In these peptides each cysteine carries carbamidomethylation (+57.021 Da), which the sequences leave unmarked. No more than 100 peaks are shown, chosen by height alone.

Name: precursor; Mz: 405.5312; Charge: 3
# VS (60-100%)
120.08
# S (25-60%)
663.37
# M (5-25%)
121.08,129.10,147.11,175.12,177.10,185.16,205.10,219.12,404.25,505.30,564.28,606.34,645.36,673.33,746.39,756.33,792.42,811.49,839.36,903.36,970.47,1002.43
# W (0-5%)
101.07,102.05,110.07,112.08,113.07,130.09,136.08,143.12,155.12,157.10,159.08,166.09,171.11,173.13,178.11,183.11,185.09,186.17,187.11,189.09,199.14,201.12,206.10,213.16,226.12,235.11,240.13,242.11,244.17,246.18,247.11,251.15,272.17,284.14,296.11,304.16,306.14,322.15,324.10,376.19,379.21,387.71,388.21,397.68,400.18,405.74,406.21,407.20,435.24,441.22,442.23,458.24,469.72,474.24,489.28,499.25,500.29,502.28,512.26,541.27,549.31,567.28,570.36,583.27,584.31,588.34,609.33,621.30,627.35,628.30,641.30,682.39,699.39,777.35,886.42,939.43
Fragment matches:
175.12: y1 +R
304.16: y2 +E
441.22: y3 +H
512.26: y4 +A
641.30: y5 +E
756.33: y6 +D
903.36: y7 +M[Oxidation]
1002.43: y8 +V
213.16: b2 +VI
839.36: y7-CH4SO
185.16: a2
102.05: imm(E)
110.07: imm(H)
186.17: a2+i
Leading candidate: VIVM[Oxidation]DEAHER
Conf.: 90%
PTMs: oxidation on M4
Molecular formula: C50H83N15O18S
Theoretical neutral mass: 1213.5761 Da
Precursor mass error: -3.6 ppm
Bonds covered: 8 of 9
Observed mass: 1213.572 Da
Order not fixed by the main ion series: V1-I2

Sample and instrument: Biological source: Nicotiana benthamiana. Recorded for this sample: material: leaf nuclear fractions and isolated Cajal bodies; extract: fluorescence-activated sorted nuclei and particles, crosslink reversed; method: label-free, Orbitrap Exploris 480, top20 HCD; pooled peak list. The sample was digested using trypsin. These are deconvoluted peaks, so an ion of higher charge, the precursor included, can appear at its 1+ m/z.